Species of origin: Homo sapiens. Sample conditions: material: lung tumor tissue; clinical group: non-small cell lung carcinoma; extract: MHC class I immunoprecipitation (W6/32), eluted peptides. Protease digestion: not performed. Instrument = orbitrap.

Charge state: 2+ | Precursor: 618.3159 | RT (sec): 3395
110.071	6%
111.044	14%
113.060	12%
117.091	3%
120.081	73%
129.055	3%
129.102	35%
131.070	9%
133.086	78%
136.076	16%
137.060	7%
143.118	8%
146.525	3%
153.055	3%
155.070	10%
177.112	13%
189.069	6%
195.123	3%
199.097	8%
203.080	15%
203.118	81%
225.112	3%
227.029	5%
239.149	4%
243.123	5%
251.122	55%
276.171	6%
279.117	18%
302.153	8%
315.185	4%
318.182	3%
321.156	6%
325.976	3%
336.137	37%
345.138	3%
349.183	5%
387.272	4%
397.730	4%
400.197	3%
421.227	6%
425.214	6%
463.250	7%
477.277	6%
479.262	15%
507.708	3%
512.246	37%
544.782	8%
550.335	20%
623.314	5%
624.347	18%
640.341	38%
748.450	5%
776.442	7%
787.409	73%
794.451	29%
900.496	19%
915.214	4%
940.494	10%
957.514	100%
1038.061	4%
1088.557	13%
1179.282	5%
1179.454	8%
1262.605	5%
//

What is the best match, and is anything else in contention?
FMGLFKSSRY
Estimated confidence: near certain, 99%

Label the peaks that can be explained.
m/z 120.081: imm. F
m/z 136.076: imm. Y
m/z 189.069: internal MG
m/z 251.122: a2
m/z 276.171: internal FK
m/z 279.117: b2
m/z 302.153: internal MGL
m/z 318.182: internal GLF
m/z 321.156: y2-NH3
m/z 336.137: b3
m/z 425.214: y3
m/z 479.262: y8++
m/z 512.246: y4
m/z 544.782: y9++
m/z 623.314: y5-NH3
m/z 640.341: y5
m/z 787.409: y6
m/z 900.496: y7
m/z 940.494: y8-NH3
m/z 957.514: y8
m/z 1088.557: y9